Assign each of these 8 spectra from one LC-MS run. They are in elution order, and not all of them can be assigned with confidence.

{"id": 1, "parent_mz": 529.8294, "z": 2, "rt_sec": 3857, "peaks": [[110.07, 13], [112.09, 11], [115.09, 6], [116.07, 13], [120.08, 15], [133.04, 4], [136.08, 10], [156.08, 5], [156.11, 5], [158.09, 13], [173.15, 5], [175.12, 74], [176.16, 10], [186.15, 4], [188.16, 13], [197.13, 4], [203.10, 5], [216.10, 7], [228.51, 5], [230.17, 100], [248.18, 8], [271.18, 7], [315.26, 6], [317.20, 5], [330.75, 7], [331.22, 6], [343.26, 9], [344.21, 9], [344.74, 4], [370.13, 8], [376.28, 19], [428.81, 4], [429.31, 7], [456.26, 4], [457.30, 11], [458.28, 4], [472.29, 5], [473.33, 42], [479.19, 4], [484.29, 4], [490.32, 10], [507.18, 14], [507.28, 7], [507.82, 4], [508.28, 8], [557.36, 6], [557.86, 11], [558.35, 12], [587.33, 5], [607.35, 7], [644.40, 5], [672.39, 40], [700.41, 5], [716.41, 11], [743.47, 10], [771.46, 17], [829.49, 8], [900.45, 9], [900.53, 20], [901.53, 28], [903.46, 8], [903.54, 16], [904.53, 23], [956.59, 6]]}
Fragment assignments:
mz,ion
175.12,y1 +R
716.41,y6
343.26,b1 +[+229.1629]-L
457.30,b2 +N
558.35,b3 +T
672.39,b4 +N
771.46,b5 +V
158.09,y1-NH3
271.18,y2-NH3
484.29,y4-NH3
315.26,a1
429.31,a2
644.40,a4
743.47,a5
112.09,imm(R-NH3)
230.17,whole tag
Plausible peptides:
#1 [+229.1629]-LNTNVIR: moderate
Observed mass: 1057.644 Da

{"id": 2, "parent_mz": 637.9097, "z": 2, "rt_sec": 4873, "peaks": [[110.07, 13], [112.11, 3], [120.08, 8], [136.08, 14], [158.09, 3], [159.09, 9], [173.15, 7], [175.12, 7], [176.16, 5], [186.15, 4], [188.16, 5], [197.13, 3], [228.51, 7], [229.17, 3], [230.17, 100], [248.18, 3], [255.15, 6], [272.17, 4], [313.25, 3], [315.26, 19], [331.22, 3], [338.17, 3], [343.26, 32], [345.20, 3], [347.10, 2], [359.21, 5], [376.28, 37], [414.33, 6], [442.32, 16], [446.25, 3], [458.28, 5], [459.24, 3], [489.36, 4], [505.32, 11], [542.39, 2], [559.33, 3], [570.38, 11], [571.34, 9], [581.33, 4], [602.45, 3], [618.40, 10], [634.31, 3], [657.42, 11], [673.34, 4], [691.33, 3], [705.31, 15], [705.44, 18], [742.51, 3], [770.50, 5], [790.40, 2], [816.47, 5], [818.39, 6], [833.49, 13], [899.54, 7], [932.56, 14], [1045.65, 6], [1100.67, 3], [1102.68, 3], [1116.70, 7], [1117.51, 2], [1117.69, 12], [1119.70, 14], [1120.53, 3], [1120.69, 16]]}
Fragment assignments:
mz,ion
376.28,y1 +K[+229.1629]
505.32,y2 +E
618.40,y3 +L
705.44,y4 +S
833.49,y5 +Q
932.56,y6 +V
343.26,b1 +[+229.1629]-L
442.32,b2 +V
570.38,b3 +Q
657.42,b4 +S
770.50,b5 +L
899.54,b6 +E
816.47,y5-NH3
315.26,a1
414.33,a2
542.39,a3
742.51,a5
230.17,whole tag
Plausible peptides:
#1 [+229.1629]-LVQSLEK[+229.1629]: strong
Formula: C52[13C]8H105N11[15N]2O16
Share of listed intensity explained: 56%
From protein: Eukaryotic peptide chain release factor subunit 1 (SUP45, P12385)
Taxon: Saccharomyces cerevisiae
Observed mass: 1273.805 Da

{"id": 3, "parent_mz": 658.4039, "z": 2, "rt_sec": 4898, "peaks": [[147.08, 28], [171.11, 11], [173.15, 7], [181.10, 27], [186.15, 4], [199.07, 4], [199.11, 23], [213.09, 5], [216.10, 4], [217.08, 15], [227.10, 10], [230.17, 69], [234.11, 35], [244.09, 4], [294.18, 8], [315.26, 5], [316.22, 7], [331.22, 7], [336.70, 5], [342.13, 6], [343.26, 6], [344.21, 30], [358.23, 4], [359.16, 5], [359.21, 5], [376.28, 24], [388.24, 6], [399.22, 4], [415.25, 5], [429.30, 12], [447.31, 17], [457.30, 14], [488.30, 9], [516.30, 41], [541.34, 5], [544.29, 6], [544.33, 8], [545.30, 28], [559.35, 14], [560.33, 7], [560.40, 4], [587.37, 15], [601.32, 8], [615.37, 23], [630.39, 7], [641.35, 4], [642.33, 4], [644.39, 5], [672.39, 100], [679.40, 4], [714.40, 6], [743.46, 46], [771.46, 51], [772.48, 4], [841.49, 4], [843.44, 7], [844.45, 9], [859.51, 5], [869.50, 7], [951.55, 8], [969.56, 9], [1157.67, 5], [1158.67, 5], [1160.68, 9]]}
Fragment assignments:
mz,ion
376.28,y1 +K[+229.1629]
447.31,y2 +A
560.40,y3 +L
772.48,y5 +DP
859.51,y6 +S
344.21,b1 +[+229.1629]-N
457.30,b2 +L
544.33,b3 +S
869.50,b6 +DPL
641.35,b4-H2O
642.33,b4-NH3
316.22,a1
429.30,a2
230.17,whole tag
Plausible peptides:
#1 [+229.1629]-NLSDPLAK[+229.1629]: moderate
Observed mass: 1314.793 Da

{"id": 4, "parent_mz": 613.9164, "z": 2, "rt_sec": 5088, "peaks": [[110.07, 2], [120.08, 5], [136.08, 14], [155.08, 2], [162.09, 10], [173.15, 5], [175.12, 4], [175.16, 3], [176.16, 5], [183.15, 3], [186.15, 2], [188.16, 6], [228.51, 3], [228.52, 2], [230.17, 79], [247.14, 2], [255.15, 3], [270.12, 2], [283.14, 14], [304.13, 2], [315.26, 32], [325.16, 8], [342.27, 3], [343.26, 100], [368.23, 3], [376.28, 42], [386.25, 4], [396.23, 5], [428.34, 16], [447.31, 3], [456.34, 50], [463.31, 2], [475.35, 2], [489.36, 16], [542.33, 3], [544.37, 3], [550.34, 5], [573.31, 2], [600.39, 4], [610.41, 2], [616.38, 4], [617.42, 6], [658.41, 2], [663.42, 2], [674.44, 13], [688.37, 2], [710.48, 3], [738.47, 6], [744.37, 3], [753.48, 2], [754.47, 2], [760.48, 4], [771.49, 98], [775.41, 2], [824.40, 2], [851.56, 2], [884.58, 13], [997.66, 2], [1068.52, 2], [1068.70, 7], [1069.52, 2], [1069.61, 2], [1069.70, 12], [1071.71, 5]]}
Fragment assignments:
mz,ion
376.28,y1 +K[+229.1629]
489.36,y2 +I
617.42,y3 +Q
674.44,y4 +G
771.49,y5 +P
386.25,y5^2+
884.58,y6 +I
343.26,b1 +[+229.1629]-L
456.34,b2 +I
610.41,b4 +PG
738.47,b5 +Q
851.56,b6 +I
600.39,y3-NH3
754.47,y5-NH3
315.26,a1
428.34,a2
710.48,a5
155.08,internal PG
283.14,internal PGQ
396.23,internal IPGQ
230.17,whole tag
Plausible peptides:
#1 [+229.1629]-LIPGQIK[+229.1629]: strong
Formula: C52[13C]8H105N11[15N]2O13
Share of listed intensity explained: 76%
From protein: Glutamine--fructose-6-phosphate aminotransferase [isomerizing] (GFA1, P14742)
Taxon: Saccharomyces cerevisiae
Observed mass: 1225.818 Da

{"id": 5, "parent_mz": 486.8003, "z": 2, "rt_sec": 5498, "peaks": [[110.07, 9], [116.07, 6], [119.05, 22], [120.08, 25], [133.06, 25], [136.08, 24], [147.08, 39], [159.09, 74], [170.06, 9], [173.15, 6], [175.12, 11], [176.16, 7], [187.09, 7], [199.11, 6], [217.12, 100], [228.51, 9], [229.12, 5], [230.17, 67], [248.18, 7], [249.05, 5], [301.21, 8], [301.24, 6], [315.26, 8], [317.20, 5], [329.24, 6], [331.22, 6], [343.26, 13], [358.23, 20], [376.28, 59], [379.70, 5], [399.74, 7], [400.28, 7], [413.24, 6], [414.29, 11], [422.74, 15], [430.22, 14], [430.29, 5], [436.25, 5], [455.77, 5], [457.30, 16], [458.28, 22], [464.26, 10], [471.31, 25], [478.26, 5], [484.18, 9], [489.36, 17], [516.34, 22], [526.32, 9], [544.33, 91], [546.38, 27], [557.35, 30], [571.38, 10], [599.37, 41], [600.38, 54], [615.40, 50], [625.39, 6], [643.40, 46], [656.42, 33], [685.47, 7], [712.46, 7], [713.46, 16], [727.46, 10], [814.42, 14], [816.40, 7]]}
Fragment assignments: -
Plausible peptides: not identified
Observed mass: 971.586 Da

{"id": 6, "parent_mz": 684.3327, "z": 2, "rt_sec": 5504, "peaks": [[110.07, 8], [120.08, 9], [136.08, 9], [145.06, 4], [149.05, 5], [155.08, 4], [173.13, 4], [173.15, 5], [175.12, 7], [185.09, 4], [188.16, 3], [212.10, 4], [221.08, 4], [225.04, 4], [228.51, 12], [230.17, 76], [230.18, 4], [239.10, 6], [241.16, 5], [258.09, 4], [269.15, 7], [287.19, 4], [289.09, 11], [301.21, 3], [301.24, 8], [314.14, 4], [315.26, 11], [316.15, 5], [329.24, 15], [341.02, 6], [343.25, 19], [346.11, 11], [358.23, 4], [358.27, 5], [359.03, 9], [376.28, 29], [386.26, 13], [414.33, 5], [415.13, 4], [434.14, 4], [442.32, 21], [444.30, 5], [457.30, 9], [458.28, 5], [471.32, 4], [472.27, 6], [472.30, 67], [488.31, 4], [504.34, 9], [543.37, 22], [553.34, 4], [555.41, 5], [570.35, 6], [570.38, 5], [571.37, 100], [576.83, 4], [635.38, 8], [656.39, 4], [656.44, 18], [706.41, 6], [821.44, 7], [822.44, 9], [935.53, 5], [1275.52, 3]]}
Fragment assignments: -
Plausible peptides: no reliable match
Observed mass: 1366.651 Da

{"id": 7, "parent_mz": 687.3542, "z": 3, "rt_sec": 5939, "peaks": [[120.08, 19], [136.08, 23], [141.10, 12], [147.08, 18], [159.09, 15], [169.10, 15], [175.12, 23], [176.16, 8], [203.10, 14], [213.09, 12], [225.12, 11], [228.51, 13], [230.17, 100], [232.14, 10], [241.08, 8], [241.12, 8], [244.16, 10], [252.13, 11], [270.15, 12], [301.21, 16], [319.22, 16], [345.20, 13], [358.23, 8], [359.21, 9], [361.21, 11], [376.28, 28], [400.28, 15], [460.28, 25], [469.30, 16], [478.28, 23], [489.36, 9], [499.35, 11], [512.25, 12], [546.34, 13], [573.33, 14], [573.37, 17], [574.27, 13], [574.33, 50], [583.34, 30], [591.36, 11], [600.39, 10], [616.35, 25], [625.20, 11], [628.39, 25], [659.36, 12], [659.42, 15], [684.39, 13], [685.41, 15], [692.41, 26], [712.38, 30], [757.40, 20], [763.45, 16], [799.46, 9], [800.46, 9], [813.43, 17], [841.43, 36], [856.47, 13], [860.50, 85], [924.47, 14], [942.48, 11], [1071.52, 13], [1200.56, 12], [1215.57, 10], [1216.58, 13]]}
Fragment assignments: -
Plausible peptides: unknown
Observed mass: 2059.041 Da

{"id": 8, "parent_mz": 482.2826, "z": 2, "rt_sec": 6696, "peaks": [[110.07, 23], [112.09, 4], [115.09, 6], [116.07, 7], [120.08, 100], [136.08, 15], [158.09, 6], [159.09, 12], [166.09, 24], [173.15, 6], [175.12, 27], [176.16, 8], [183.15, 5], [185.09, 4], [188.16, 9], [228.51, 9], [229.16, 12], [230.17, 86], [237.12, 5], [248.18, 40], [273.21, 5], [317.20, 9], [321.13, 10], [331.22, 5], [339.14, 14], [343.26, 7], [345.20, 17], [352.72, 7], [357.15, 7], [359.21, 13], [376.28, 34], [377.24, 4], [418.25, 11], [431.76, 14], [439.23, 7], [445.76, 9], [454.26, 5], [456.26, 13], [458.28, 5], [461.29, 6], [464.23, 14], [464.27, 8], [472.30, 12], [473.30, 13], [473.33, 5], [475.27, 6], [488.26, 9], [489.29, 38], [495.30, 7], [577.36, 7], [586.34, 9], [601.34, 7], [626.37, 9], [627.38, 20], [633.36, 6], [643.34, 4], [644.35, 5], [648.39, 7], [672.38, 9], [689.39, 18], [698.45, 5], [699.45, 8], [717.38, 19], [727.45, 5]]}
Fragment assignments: -
Plausible peptides: unassigned
Observed mass: 962.551 Da

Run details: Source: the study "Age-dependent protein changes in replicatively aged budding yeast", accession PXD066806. Organism: Saccharomyces cerevisiae. Nuclei isolated with a kit, bead-beaten in urea buffer, reduced, alkylated, methanol/chloroform precipitated, trypsin digested, C18 desalted, TMT labelled and pooled; nano C18 LC, 2 h gradient, Q Exactive HF-X, HCD MS2. The sample: strain: BY4743 (diploid); material: isolated nuclei. Enzymatic digestion was performed using trypsin.